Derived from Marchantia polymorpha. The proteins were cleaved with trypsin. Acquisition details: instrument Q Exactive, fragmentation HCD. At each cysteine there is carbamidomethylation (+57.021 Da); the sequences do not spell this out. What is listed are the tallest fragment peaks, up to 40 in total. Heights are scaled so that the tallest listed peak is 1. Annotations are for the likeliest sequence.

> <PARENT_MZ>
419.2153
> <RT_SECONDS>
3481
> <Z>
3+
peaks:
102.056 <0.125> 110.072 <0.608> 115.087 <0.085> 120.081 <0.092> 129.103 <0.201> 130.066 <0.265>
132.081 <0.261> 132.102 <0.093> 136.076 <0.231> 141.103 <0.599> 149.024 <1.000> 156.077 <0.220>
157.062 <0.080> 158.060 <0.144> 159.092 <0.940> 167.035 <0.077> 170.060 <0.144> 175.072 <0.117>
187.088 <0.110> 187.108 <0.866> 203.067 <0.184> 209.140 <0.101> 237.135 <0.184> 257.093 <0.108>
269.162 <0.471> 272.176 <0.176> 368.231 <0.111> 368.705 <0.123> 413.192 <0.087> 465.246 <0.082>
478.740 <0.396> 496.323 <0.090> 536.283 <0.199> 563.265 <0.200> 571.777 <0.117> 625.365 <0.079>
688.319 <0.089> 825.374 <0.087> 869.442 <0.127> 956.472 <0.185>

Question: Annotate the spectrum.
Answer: {"132.102": "y1+", "269.162": "y2+", "368.231": "y3+", "496.323": "y4+", "625.365": "y5+", "869.442": "y7+", "956.472": "y8+", "478.740": "y8++", "571.777": "y9++", "368.705": "y6-H2O++", "563.265": "y9-NH3++", "272.176": "a2+", "102.056": "E immonium", "110.072": "H immonium", "159.092": "W immonium"}

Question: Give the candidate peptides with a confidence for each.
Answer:
#1 IWSDEEKVHL | firm, 99%

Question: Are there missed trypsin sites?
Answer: 1, C-terminal to K7.

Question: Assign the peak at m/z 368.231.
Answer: m/z: 368.231 | Ion: y3+ | Description: the last 3 residues (VHL), charge 1+

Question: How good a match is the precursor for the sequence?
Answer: m/z calculated: 419.2154. Resulting error: -0.3 ppm.